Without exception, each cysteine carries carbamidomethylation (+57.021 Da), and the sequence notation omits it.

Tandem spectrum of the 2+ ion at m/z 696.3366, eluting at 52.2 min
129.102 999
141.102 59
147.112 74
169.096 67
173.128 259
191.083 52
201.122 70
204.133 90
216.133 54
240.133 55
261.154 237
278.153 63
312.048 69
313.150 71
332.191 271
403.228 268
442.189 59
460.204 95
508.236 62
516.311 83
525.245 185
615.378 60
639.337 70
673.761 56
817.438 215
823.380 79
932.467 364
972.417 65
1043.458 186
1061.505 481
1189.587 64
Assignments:
147.11 → y1 +K
204.13 → y2 +G
261.15 → y3 +G
332.19 → y4 +A
403.23 → y5 +A
516.31 → y6 +L
615.38 → y7 +V
817.44 → y9 +SD
932.47 → y10 +D
1061.51 → y11 +E
460.20 → b4
129.10 → y1-H2O
313.15 → b3-H2O
442.19 → b4-H2O
972.42 → b9-NH3
216.13 → int. SK
Best candidate: DSKEDSDVLAAGGK
ID confidence: near certain, 99%
Other candidates: none
PTMs: none
Monoisotopic mass: 1390.6576 Da
Matched intensity: 71%
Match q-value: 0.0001
Measured neutral mass: 1390.659 Da

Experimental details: The study's record names Macaca mulatta and Rattus norvegicus. The sample: material: dorsolateral prefrontal cortex; time: 7 years of age; age group: young; extract: heat-stable fraction, total lysate (unenriched). The digesting enzyme was trypsin. What were the spectra measured on? Q Exactive.